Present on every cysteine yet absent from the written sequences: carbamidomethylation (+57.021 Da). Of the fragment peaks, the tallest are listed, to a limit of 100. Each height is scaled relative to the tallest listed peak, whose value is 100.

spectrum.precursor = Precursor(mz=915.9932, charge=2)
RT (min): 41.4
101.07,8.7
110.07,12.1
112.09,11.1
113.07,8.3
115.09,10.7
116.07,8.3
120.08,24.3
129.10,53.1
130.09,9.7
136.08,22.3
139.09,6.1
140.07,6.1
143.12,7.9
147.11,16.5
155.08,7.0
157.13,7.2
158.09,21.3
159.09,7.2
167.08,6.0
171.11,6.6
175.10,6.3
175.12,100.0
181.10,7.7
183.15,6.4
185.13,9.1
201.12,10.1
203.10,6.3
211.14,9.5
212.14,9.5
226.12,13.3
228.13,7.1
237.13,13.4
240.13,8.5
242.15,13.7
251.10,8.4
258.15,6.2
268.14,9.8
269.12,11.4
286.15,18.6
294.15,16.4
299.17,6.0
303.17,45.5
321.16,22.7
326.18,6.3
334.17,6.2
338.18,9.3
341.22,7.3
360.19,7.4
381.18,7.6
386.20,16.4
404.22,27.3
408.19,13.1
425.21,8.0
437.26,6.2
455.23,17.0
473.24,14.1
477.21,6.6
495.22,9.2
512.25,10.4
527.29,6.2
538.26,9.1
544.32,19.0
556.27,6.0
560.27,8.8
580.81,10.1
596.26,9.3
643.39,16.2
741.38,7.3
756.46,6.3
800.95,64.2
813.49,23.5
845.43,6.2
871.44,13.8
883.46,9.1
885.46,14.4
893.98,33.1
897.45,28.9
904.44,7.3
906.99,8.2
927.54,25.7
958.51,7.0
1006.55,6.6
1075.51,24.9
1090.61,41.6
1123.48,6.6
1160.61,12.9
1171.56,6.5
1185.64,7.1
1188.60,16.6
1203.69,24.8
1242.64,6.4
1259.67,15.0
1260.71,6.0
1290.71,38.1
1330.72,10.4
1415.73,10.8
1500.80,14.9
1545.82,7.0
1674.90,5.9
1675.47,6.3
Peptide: TEGPRSLYNGLVAGLQR [99%]
Elemental formula: C79H131N25O25 | Monoisotopic mass: 1829.9748 Da | Intensity explained: 42% | Residues whose order the peaks leave open: T1-E2, G3-R5, A13-G14, L15-Q16
Peak assignments: 175.12 is y(1); 544.32 is y(5); 643.39 is y(6); 756.46 is y(7); 813.49 is y(8); 927.54 is y(9); 1090.61 is y(10); 1203.69 is y(11); 1290.71 is y(12); 800.95 is y(15) 2+; 741.38 is b(7); 904.44 is b(8); 1075.51 is b(10); 538.26 is b(10) 2+; 1188.60 is b(11); 1415.73 is b(14); 158.09 is y(1)-NH3; 286.15 is y(2)-NH3; 527.29 is y(5)-NH3; 1171.56 is b(11)-NH3; 203.10 is a(2); 1160.61 is a(11); 906.99 is p-H2O 2+; 228.13 is int(VAG); 242.15 is int(AGL); 299.17 is int(GLQ); 341.22 is int(GLVA); 101.07 is immonium Q; 112.09 is immonium R-NH3; 136.08 is immonium Y

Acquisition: Conditions of this sample: run type: standard. Precursors were fragmented using HCD. Origin: chemical peptide synthesis.